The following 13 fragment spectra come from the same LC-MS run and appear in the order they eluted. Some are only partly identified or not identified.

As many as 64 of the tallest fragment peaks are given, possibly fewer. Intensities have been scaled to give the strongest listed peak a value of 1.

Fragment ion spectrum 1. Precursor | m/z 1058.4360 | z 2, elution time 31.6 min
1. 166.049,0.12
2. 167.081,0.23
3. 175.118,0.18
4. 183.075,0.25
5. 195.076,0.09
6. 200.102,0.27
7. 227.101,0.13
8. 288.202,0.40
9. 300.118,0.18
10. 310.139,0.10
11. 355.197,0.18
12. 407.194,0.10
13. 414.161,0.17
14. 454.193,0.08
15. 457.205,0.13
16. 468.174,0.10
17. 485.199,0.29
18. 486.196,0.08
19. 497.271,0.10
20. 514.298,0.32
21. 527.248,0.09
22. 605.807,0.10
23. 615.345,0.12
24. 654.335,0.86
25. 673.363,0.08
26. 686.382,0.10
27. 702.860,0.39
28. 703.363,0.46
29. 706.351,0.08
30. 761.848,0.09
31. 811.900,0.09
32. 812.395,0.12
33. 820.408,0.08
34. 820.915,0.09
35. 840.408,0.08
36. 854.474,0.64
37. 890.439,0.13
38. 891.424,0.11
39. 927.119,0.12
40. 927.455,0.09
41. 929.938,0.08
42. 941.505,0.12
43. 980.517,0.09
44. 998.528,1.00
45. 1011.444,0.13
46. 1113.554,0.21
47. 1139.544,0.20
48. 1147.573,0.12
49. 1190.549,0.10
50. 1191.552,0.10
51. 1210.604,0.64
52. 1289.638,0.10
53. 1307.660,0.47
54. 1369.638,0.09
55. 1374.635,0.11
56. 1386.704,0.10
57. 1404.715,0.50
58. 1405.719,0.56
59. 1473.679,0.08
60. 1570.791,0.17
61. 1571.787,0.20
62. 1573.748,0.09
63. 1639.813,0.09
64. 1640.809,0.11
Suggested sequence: T(ph)SPLTSPTNC(cam)S(ph)HGGLSPSR - 15% / T(ph)SPLT(ph)SPTNC(cam)SHGGLSPSR - 10% / T(ph)S(ph)PLTSPTNC(cam)SHGGLSPSR - 10% / T(ph)SPLTS(ph)PTNC(cam)SHGGLSPSR - 10%
Peak identities under the best match: {"y1": 175.118, "y7": 673.363}

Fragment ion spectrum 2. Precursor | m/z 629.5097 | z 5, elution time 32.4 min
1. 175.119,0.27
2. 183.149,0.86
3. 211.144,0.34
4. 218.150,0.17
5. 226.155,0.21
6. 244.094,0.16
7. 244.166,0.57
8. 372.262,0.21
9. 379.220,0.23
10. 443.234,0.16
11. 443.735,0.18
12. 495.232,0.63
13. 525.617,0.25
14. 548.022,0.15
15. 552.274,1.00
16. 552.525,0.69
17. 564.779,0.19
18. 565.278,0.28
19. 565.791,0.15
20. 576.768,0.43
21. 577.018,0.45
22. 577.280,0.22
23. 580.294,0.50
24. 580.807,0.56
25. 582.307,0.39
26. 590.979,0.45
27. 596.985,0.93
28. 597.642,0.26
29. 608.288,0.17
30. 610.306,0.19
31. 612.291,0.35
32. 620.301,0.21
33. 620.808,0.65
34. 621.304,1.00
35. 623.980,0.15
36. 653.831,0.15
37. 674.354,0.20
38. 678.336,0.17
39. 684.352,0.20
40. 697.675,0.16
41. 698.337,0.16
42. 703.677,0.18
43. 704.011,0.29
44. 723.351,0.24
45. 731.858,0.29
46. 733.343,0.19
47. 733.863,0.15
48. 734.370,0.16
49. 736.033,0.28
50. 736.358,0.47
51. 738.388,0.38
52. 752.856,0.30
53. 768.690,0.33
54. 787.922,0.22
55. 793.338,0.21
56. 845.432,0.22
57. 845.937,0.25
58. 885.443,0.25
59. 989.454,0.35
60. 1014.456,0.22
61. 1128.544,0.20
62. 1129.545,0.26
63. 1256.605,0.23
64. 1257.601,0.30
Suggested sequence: HSSPVGRPSVGSASSSVVASTSGSKEGS(ph)PLHK - 30%
Peak identities: {"y14++": 733.343, "b6": 565.278, "b13++": 610.306, "b14++": 653.831, "y14-H3PO4++": 684.352, "y20-H2O++": 989.454, "b12-H2O++": 565.791, "b16-H2O++": 731.858}

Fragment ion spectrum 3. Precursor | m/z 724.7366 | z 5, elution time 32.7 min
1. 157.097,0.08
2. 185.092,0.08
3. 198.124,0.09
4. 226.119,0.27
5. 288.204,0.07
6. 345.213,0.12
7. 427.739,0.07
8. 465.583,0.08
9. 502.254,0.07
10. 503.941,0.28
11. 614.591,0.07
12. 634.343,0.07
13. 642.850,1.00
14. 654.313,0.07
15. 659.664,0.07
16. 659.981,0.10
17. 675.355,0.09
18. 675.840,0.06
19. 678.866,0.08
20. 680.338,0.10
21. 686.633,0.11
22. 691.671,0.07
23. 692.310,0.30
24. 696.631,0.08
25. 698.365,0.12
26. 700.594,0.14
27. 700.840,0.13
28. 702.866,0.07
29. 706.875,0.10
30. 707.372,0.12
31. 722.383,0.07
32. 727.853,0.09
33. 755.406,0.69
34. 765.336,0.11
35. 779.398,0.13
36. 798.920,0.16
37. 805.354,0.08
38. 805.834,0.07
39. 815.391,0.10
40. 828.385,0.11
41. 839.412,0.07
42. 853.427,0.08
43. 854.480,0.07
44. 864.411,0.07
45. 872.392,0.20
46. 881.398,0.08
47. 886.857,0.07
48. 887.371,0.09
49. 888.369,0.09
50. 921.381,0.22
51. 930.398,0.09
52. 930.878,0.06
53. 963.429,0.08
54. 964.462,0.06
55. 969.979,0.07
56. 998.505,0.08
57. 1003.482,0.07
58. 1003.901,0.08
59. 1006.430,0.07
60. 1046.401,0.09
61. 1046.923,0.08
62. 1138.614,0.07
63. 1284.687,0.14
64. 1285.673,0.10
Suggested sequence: not identified

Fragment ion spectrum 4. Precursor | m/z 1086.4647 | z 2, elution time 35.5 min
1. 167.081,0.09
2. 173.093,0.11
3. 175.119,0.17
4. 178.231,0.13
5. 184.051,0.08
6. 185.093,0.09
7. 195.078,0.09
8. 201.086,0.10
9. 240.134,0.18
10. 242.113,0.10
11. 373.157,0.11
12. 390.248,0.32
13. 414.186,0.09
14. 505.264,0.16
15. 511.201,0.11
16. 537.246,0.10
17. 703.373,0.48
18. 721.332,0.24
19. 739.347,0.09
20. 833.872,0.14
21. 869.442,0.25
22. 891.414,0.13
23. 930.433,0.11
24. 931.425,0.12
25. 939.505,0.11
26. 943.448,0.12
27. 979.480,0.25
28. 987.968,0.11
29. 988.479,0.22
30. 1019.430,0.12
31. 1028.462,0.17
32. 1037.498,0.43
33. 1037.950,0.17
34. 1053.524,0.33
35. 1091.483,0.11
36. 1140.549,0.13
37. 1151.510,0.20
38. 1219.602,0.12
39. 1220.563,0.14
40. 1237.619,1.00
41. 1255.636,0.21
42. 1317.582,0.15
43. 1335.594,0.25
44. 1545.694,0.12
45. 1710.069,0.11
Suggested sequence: MGPSSS(ph)PIPSPSPS(ph)PTDSKR - 50% / MGPSS(ph)SPIPSPSPS(ph)PTDSKR - 40% / MGPS(ph)SSPIPSPSPS(ph)PTDSKR - 5%
Taxon: Mus musculus
Peak identities under the best match: {"y1": 175.119, "y3": 390.248, "y6": 703.373, "y10": 1151.510, "y12": 1335.594, "b4": 373.157, "y8-H3PO4": 869.442, "y10-H3PO4": 1053.524, "y12-H3PO4": 1237.619, "y12-H2O": 1317.582, "b8-H3PO4": 739.347, "PS-H2O internal": 167.081, "PS internal": 185.093, "GPS internal": 242.113}

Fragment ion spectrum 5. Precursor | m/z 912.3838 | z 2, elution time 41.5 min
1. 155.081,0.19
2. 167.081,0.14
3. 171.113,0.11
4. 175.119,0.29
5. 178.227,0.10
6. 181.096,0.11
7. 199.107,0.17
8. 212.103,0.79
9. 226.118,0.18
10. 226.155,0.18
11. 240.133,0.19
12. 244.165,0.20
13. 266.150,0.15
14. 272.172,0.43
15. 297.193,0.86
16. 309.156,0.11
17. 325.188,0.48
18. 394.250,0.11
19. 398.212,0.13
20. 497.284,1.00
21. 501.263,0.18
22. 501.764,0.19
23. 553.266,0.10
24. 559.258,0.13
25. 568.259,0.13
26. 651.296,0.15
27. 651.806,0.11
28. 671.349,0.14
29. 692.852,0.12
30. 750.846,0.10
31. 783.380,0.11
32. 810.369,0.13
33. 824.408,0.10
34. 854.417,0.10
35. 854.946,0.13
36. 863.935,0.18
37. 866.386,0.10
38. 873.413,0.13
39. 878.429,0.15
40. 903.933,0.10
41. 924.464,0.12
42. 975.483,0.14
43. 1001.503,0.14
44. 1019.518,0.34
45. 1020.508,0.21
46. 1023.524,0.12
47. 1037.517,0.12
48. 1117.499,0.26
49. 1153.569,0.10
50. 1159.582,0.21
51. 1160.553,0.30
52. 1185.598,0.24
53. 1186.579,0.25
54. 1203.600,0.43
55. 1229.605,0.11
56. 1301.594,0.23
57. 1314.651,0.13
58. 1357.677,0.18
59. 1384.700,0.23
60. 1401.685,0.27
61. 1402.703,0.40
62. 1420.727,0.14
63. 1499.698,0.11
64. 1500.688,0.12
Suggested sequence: not identified

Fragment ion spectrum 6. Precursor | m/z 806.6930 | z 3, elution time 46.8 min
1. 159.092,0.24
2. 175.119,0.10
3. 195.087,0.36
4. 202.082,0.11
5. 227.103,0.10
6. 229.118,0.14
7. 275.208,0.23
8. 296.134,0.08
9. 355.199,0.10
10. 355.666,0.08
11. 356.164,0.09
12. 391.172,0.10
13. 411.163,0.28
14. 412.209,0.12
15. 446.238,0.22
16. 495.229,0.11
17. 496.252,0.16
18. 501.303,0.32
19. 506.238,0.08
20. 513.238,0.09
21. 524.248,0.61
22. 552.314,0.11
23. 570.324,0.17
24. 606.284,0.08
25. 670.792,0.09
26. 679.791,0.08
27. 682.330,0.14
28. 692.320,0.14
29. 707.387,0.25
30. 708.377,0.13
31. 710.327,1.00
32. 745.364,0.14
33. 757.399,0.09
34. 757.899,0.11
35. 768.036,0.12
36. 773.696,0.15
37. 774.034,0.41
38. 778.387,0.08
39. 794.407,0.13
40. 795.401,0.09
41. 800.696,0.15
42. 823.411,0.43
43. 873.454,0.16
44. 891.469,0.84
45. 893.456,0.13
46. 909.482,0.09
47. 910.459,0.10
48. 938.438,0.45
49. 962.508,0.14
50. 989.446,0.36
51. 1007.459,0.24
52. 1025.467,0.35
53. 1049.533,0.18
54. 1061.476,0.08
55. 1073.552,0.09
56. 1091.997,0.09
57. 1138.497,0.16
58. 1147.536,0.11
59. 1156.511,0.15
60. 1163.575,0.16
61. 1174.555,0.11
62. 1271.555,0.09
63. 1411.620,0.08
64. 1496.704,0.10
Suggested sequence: unidentified

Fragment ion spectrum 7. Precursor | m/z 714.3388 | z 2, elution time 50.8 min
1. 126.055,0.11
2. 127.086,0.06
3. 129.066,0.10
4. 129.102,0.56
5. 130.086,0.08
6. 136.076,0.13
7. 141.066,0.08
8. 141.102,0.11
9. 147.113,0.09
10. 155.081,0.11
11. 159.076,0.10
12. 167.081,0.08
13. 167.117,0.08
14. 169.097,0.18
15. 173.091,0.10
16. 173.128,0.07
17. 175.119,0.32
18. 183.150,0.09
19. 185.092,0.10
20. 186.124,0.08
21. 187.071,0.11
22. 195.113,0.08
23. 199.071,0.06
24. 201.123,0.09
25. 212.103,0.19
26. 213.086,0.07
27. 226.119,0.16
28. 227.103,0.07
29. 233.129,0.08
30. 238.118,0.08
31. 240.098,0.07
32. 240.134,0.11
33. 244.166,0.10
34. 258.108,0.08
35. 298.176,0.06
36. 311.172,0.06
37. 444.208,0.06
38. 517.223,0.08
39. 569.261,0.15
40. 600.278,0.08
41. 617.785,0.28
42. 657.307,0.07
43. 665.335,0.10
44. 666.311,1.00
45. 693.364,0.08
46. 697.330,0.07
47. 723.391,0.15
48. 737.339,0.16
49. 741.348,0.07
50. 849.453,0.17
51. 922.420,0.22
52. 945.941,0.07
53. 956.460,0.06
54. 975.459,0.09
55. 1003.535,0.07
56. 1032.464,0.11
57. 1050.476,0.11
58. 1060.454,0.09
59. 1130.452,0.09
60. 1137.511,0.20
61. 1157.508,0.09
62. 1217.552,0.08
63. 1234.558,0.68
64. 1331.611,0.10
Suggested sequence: unknown

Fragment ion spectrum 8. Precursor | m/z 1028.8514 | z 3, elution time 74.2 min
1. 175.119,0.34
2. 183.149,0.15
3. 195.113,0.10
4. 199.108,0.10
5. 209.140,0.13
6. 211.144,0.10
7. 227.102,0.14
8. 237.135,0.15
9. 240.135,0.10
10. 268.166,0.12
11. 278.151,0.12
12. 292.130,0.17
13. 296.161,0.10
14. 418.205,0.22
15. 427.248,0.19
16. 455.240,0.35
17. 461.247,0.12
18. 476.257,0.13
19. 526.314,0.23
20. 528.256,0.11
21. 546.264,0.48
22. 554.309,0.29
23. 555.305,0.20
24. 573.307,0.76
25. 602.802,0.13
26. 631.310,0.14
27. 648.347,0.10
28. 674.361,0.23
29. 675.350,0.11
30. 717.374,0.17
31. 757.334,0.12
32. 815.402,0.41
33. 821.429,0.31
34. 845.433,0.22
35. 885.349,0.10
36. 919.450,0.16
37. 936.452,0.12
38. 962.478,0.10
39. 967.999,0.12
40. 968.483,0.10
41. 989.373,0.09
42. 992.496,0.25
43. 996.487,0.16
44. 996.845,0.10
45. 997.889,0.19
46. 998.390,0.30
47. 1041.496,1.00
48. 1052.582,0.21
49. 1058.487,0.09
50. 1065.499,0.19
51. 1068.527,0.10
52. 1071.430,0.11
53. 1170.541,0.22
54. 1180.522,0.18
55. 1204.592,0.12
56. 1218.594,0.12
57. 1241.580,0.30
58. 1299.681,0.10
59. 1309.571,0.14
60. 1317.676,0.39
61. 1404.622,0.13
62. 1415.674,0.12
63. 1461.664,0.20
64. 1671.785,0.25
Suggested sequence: unidentified

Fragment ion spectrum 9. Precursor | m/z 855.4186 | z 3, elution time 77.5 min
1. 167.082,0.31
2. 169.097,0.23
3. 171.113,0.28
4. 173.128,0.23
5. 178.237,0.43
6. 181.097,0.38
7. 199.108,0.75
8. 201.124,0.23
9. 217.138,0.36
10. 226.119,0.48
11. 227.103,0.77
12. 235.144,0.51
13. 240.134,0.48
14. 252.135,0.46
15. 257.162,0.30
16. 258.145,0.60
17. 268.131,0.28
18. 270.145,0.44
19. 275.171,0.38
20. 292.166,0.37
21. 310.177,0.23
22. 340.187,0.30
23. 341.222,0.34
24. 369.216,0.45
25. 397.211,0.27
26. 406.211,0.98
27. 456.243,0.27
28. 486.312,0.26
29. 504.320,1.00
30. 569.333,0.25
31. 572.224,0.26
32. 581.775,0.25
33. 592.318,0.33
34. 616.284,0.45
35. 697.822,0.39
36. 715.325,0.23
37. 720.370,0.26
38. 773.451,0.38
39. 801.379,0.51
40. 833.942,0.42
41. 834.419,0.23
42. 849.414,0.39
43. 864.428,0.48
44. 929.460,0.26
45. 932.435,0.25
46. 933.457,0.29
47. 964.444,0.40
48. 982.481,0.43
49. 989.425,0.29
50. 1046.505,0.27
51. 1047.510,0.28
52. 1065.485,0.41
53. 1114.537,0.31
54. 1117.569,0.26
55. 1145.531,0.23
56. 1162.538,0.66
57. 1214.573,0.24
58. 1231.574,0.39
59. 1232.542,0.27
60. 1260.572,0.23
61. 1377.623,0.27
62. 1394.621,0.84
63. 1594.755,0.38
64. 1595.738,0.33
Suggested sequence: VYKLPTAVSLYS(ph)PTDEQSVMQK - 80% / VYKLPTAVS(ph)LYSPTDEQSVMQK - 20%
Taxon: Mus musculus
Peak identities under the best match: {"y2": 275.171, "y3": 406.211, "y5": 592.318, "y6": 720.370, "y7": 849.414, "y8": 964.444, "y9": 1065.485, "y10": 1162.538, "y10++": 581.775, "b4": 504.320, "b7": 773.451, "b20++": 1145.531, "y2-H2O": 257.162, "y2-NH3": 258.145, "y11-H3PO4": 1231.574, "y11-H3PO4++": 616.284, "y12-H3PO4": 1394.621, "y12-H3PO4++": 697.822, "y14-H3PO4": 1594.755, "y17-H3PO4++": 933.457, "b4-H2O": 486.312, "a2": 235.144, "PTA-H2O internal": 252.135, "PTA internal": 270.145, "PTAV internal": 369.216, "PTAVS internal": 456.243, "PTAVSL internal": 569.333}

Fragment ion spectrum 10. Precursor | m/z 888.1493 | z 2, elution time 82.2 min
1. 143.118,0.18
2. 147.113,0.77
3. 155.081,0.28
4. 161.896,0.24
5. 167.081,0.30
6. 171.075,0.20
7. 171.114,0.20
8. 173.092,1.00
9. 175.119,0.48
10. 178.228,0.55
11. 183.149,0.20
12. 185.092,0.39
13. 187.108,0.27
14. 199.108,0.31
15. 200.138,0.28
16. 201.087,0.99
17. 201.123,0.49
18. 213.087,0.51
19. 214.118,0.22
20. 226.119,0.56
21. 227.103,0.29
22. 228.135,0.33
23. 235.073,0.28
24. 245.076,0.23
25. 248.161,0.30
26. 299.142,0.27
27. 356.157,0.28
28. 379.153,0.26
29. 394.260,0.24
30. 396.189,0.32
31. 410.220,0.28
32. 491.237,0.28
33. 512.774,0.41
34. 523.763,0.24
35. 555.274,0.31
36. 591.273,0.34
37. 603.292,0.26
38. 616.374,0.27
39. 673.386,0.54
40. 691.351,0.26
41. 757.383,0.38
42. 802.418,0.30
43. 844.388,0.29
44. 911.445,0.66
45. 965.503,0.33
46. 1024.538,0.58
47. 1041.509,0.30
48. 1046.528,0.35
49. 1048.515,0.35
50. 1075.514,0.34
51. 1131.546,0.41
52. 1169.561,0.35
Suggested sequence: unidentified

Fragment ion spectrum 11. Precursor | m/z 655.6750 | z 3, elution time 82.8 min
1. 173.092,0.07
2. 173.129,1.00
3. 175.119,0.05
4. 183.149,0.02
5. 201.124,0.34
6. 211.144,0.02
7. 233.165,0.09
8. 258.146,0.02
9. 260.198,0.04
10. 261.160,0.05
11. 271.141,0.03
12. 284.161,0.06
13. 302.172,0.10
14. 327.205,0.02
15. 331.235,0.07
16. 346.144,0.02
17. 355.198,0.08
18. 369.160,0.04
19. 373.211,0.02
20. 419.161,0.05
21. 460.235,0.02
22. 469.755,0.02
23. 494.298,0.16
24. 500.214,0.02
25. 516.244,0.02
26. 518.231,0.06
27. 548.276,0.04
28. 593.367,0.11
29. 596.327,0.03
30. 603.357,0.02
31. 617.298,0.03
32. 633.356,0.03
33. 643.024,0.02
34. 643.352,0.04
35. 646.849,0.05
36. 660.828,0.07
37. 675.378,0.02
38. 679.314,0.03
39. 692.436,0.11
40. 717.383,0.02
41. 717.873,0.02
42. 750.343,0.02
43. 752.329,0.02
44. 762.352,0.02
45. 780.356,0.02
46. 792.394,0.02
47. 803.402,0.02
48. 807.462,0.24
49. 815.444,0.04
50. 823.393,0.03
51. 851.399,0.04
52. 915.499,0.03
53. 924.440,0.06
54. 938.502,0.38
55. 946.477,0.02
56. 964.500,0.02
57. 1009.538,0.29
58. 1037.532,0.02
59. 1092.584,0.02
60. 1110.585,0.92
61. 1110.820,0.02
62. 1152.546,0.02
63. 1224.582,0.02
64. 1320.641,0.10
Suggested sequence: unidentified
Seems to contain ions of: TVTAMDVVYALK (2+, m/z 655.86): b2 201.124, y2 260.198, b3 302.172, y3 331.235, b4 373.211, y4 494.298, y5 593.367, y6 692.436, y7 807.462, y8 938.502, y9 1009.538, y10 1110.585

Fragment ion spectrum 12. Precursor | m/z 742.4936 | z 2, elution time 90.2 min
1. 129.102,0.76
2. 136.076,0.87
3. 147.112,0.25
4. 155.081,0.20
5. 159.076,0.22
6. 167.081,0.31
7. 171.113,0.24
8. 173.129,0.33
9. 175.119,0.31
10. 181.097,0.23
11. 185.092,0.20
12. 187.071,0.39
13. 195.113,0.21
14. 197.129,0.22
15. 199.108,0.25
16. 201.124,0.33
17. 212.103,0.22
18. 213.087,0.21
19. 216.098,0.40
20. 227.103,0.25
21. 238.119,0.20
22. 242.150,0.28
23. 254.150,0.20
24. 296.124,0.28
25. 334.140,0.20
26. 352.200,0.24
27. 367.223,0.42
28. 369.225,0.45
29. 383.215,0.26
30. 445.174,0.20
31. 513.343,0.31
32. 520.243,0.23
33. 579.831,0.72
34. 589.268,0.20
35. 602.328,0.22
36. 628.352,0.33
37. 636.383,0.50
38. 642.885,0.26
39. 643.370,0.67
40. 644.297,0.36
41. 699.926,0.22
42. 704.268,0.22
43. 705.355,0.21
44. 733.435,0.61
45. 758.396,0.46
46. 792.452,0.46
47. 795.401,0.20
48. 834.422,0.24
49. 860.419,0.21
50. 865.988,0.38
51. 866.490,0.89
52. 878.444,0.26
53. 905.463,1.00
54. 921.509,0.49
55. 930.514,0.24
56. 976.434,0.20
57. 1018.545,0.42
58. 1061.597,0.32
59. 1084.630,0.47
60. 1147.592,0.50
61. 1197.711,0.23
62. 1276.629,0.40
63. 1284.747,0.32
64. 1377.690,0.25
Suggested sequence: no confident match

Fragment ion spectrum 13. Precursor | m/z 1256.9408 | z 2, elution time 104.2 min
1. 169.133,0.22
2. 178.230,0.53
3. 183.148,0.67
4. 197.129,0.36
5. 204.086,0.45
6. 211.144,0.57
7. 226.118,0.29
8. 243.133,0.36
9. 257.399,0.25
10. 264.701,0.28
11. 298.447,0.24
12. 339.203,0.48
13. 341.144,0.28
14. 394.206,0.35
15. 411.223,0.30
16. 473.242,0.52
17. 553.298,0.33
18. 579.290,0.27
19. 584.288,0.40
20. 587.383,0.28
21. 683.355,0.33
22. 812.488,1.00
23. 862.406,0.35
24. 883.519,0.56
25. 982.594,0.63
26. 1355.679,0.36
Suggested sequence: no confident match

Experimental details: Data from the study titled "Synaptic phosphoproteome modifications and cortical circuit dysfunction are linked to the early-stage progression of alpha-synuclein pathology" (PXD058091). The sample was sourced from Mus musculus. Recorded for this sample: strain: C57; material: sensorimotor cortex homogenate; treatment: monomeric alpha-synuclein (control); time: 3 months post-injection; extract: phosphopeptide enrichment (PolyMAC). Proteins were proteolysed with trypsin. Spectra were acquired by HCD fragmentation; the instrument was Orbitrap Fusion Lumos.